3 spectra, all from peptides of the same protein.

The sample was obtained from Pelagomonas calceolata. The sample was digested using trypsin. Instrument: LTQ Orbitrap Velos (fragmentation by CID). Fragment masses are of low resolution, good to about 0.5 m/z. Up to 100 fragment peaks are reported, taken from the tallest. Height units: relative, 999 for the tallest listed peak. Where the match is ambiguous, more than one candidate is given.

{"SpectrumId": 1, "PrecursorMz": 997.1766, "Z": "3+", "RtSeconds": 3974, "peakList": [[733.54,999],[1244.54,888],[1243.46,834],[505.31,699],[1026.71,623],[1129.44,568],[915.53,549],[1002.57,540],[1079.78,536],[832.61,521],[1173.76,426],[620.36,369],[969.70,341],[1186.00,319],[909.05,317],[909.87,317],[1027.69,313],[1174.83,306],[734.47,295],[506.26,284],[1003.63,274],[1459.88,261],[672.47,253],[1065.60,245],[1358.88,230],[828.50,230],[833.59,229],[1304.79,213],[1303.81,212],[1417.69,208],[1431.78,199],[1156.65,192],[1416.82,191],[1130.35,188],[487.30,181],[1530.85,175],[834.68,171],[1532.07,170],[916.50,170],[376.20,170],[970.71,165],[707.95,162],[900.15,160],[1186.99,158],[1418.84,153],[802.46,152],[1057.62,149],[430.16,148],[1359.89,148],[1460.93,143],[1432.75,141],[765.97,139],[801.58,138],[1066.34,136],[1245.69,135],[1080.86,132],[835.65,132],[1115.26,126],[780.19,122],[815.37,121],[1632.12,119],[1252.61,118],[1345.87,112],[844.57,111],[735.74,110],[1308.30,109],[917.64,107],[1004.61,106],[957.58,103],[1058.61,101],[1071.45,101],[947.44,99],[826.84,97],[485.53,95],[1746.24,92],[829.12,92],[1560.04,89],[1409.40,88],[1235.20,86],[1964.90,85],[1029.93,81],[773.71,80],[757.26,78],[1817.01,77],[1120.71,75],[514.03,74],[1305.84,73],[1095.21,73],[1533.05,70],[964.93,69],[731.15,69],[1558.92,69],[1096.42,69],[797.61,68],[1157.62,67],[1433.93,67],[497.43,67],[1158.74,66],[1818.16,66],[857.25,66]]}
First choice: (+229.16)-AWGQENSPGFQVTNAFGHVLDEK(+229.16)
Chance of being right: 0.99
Assignments:
485.53 y6 2+
487.30 b2
505.31 y2
506.26 y2 13C
514.03 y7 2+
620.36 y3
672.47 b4
733.54 y4
734.47 y4 13C
757.26 b12-H2O 2+
765.97 b12 2+
780.19 y12 2+
801.58 b5
832.61 y5
833.59 y5 13C
900.15 b15-H2O 2+
909.05 b15 2+
915.53 b6
916.50 b6 13C
969.70 y6
970.71 y6 13C
1002.57 b7
1003.63 b7 13C
1026.71 y7
1027.69 y7 13C
1079.78 b18 2+
1095.21 y18 2+
1129.44 b19 2+
1156.65 b9
1157.62 b9 13C
1173.76 y8
1174.83 y8 13C
1186.00 b20 2+
1243.46 b21 2+
1252.61 y21 2+
1303.81 b10
1304.79 b10 13C
1358.88 y10
1359.89 y10 13C
1431.78 b11
1432.75 b11 13C
1459.88 y11
1460.93 y11 13C
1530.85 b12
1558.92 y12
1817.01 b15
1818.16 b15 13C

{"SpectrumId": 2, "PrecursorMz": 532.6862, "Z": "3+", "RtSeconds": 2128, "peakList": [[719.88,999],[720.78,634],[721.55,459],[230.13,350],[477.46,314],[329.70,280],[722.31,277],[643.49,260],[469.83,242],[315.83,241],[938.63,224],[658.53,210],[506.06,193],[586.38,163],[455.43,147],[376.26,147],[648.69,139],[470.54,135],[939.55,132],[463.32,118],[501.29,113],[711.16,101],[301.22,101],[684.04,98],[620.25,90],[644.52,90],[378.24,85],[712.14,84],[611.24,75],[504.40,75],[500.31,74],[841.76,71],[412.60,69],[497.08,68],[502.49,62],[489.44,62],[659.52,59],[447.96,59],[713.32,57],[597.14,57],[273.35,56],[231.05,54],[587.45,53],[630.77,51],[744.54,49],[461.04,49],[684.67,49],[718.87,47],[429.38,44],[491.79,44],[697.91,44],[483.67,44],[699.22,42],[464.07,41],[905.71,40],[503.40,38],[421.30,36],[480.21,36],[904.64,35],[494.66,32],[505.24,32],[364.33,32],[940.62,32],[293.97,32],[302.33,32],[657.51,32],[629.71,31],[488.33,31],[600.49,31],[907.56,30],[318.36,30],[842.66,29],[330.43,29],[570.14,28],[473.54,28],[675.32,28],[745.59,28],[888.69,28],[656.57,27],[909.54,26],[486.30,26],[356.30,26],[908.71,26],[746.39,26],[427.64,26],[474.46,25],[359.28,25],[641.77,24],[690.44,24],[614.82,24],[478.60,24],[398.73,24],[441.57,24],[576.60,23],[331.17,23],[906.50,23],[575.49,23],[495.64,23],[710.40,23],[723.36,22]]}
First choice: (+229.16)-AK(+229.16)PPTGPLK(+229.16)
Chance of being right: 0.99
Assignments:
301.22 b1
329.70 b2 2+
376.26 y1
378.24 b3 2+
469.83 y7 2+
477.46 b5 2+
489.44 y2
506.06 b6 2+
586.38 y3
587.45 y3 13C
643.49 y4
644.52 y4 13C
648.69 y8 2+
658.53 b2
659.52 b2 13C
744.54 y5
745.59 y5 13C
938.63 y7
939.55 y7 13C

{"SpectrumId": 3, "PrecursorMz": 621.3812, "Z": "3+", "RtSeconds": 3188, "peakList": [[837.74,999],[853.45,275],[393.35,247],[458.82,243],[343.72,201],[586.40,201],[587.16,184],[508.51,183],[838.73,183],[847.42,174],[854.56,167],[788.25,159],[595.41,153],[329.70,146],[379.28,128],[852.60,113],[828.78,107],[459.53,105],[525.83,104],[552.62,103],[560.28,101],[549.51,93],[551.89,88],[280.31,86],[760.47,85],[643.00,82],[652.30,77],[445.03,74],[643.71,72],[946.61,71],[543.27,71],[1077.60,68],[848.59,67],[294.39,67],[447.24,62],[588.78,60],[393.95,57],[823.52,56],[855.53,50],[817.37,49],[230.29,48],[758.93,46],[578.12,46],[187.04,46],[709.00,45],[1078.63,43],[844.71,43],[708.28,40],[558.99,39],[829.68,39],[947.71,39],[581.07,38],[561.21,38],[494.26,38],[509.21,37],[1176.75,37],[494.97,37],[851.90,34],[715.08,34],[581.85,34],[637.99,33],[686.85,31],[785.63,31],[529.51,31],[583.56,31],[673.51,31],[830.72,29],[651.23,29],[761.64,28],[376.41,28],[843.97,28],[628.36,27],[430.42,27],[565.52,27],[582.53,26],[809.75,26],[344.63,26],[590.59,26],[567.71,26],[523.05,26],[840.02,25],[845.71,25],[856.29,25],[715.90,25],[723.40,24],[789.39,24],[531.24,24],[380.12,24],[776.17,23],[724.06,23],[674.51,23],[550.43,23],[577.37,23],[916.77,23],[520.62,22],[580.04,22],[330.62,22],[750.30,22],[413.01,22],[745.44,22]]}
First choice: (+229.16)-K(+229.16)VVMVSSILTNGR
Chance of being right: 0.99
Assignments:
343.72 b2 2+
393.35 b3 2+
447.24 y4
458.82 b4 2+
508.51 b5 2+
551.89 b6 2+
560.28 y5
561.21 y5 13C
586.40 b7-H2O 2+
595.41 b7 2+
643.00 b8-H2O 2+
673.51 y6
760.47 y7
761.64 y7 13C
785.63 b3
847.42 y8
848.59 y8 13C
946.61 y9
947.71 y9 13C
1077.60 y10
1078.63 y10 13C
1176.75 y11

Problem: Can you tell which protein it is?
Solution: NAD(P)-binding domain-containing protein (PCAL00307_LOCUS2133, A0A7S3ZL91).

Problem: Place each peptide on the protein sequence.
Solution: KVVMVSSILTNGR (178-190), AWGQENSPGFQVTNAFGHVLDEK (191-213), AKPPTGPLK (237-245).

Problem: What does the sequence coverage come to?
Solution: They cover 15% of the protein, 45 of its 300 residues.